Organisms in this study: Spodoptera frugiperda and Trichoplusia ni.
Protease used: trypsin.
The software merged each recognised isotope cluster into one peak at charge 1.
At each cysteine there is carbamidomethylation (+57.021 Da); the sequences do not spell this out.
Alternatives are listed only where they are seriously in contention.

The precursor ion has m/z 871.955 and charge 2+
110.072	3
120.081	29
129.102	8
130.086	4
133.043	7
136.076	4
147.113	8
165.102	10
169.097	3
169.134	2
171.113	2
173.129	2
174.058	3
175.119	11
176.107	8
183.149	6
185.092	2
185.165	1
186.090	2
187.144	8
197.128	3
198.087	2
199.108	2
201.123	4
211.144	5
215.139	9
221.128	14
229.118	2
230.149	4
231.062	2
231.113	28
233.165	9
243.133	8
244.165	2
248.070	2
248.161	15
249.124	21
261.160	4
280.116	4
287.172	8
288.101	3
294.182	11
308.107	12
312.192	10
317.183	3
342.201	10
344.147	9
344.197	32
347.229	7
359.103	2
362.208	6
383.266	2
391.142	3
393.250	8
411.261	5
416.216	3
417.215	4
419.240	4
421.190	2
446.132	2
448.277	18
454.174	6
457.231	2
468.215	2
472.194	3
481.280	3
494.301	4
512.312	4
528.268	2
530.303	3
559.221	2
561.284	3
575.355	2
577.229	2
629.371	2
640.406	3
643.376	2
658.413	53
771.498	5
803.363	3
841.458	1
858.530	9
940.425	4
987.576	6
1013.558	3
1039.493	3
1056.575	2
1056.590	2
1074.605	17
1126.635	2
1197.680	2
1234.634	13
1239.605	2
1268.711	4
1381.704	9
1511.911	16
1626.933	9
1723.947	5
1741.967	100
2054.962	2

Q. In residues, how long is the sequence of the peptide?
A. Residue count: 15.

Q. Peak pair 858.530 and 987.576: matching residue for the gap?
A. The residue mass of glutamate (E) is 129.043, which matches the gap of 129.046.

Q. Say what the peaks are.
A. y6 = 658.413 | b3-H2O = 344.197 | F immonium = 120.081 | b2-H2O = 231.113 | b2 = 249.124 | y4 = 448.277 | y10 = 1074.605 | y2 = 248.161 | a2 = 221.128 | y11 = 1234.634 | int. FC = 308.107 | int. PIT-H2O = 294.182 | int. PIT = 312.192 | int. TI = 215.139 | y8 = 858.530 | int. IF-CO = 233.165 | y12 = 1381.704 | int. TI-CO = 187.144 | y1-H2O = 129.102 | y1 = 147.113 | C(cam) immonium = 133.043 | y3 = 347.229 | y9 = 987.576 | b3 = 362.208 | int. LP-CO = 183.149 | y7 = 771.498 | int. LP = 211.144 | int. SLPI = 411.261 | int. IF = 261.160 | y2-H2O = 230.149 | y1-NH3 = 130.086 | int. SL = 201.123 | int. TI-H2O = 197.128 | y6-H2O = 640.406 | int. CS = 248.070 | int. IFC = 421.190 | int. SL-CO = 173.129 | y10-H2O = 1056.590

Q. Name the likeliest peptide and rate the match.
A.
#1 FTIFCSESLPITVTK (99%)

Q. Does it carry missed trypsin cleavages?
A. No site was missed.